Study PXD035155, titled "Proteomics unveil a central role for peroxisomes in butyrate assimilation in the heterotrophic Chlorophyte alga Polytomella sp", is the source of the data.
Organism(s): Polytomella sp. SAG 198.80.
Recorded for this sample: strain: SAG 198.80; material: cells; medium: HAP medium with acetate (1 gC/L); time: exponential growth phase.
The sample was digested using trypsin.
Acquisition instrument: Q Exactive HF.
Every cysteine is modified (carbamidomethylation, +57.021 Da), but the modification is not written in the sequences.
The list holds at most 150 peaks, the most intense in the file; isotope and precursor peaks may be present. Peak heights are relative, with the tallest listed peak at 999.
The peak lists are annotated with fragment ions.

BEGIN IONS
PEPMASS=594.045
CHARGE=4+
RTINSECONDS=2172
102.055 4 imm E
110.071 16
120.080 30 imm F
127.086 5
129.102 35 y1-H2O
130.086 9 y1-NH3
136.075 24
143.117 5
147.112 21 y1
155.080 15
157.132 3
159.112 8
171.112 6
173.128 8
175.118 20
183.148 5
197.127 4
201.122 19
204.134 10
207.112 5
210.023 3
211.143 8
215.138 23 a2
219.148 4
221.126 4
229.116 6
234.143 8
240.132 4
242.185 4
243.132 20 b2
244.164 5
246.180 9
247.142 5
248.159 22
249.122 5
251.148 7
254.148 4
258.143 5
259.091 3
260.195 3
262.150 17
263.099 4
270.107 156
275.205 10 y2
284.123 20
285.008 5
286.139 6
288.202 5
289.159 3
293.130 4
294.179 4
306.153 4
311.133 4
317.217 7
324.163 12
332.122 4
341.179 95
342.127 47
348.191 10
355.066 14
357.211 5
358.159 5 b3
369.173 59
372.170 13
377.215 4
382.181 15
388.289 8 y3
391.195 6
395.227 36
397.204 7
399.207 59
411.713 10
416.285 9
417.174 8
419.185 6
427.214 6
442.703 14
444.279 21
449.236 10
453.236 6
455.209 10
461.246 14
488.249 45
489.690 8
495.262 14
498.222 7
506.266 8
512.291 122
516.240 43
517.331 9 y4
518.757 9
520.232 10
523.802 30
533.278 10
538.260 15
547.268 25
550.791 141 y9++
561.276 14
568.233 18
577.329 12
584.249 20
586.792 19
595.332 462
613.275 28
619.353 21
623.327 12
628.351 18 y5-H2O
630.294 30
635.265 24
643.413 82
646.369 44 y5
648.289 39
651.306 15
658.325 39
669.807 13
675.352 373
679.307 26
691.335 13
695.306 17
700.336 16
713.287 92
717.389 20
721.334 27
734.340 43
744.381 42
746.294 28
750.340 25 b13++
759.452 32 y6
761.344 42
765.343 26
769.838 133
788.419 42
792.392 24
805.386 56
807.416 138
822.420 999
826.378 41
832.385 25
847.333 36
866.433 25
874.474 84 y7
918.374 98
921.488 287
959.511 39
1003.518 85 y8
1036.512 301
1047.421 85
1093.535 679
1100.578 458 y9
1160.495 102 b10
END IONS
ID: IEDEKFDPDAIPEDIEEIKK, probability 0.90
Modifications: none
Calculated mass: 2372.1635 Da
Share of listed intensity explained: 16%
Bonds covered: 12 of 19
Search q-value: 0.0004
Residues the ladder does not order: I1-E2, E4-A10